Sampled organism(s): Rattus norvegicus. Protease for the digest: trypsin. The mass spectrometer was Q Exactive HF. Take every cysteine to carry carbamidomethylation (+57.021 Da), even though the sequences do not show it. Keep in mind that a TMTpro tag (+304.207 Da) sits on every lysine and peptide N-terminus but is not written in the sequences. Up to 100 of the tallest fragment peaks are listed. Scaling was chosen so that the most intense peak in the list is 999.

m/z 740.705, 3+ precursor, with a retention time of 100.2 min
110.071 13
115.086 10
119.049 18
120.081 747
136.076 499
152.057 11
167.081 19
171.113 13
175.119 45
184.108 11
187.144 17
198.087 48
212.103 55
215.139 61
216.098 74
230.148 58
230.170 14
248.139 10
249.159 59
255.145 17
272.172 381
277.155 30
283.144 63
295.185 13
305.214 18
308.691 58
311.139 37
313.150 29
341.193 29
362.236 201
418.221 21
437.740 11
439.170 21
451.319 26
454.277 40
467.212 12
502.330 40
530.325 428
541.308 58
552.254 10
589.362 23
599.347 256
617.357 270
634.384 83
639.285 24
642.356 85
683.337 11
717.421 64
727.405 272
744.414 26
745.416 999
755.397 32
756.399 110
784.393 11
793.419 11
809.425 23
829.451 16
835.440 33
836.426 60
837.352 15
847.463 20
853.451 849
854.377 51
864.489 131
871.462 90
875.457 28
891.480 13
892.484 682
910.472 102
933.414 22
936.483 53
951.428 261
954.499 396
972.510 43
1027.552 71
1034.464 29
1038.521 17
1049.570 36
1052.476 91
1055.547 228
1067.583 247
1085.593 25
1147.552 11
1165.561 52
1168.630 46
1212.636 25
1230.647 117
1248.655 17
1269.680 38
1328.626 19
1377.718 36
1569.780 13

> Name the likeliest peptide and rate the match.
GPASQFYITPNTSLS(+79.97)PR (confidence 99%)

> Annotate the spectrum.
* 120.08 = imm. F
* 136.08 = imm. Y
* 175.12 = y1
* 184.11 = int(PN-CO)
* 187.14 = int(IT-CO)
* 198.09 = int(SQ-H2O)
* 212.10 = int(PN)
* 215.14 = int(IT)
* 216.10 = int(SQ)
* 249.16 = int(YI-CO)
* 255.15 = y2-NH3
* 272.17 = y2
* 277.16 = int(YI)
* 305.21 = cleaved tag
* 311.14 = y5-H2O(2+)
* 313.15 = int(TPN)
* 341.19 = y3-H3PO4
* 362.24 = b1
* 439.17 = y3
* 454.28 = y4-H3PO4
* 467.21 = y8-H2O(2+)
* 502.33 = a3
* 530.33 = b3
* 541.31 = y5-H3PO4
* 552.25 = y4
* 589.36 = a4
* 599.35 = b4-H2O
* 617.36 = b4
* 639.29 = y5
* 642.36 = y6-H3PO4
* 717.42 = a5
* 727.41 = b5-H2O
* 745.42 = b5
* 756.40 = y7-H3PO4
* 837.35 = y7-NH3
* 853.45 = y8-H3PO4
* 854.38 = y7
* 864.49 = a6
* 875.46 = b6-NH3
* 892.48 = b6
* 933.41 = y8-H2O
* 951.43 = y8
* 954.50 = y9-H3PO4
* 1027.55 = a7
* 1034.46 = y9-H2O
* 1038.52 = b7-NH3
* 1052.48 = y9
* 1055.55 = b7
* 1067.58 = y10-H3PO4
* 1147.55 = y10-H2O
* 1165.56 = y10
* 1168.63 = b8
* 1230.65 = y11-H3PO4
* 1269.68 = b9
* 1328.63 = y11
* 1377.72 = y12-H3PO4

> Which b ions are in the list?
b1, b3, b4, b5, b6, b7, b8 and b9.

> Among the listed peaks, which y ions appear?
y1, y2, y3, y4, y5, y7, y8, y9, y10 and y11.